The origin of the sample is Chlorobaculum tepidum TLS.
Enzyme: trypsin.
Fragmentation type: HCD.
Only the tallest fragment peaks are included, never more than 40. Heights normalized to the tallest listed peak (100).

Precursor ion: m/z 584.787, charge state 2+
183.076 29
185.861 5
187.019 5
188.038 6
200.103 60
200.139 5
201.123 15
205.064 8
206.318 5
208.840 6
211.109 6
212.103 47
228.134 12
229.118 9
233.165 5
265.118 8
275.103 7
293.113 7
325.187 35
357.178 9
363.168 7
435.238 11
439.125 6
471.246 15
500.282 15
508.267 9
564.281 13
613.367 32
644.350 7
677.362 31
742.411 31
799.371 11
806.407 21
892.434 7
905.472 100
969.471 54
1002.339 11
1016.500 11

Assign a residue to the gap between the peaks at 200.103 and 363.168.
For a gap of 163.065, the match is tyrosine (Y), with residue mass 163.063.

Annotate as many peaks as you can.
{"435.238": "y3+", "564.281": "y4+", "677.362": "y5+", "806.407": "y6+", "969.471": "y7+", "200.103": "b2+", "363.168": "b3+", "500.282": "y4-CH4SO+", "613.367": "y5-CH4SO+", "742.411": "y6-CH4SO+", "905.472": "y7-CH4SO+", "183.076": "b2-NH3+"}

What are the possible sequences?
AQYELELM[+15.9949]R
ID confidence: firm, 99%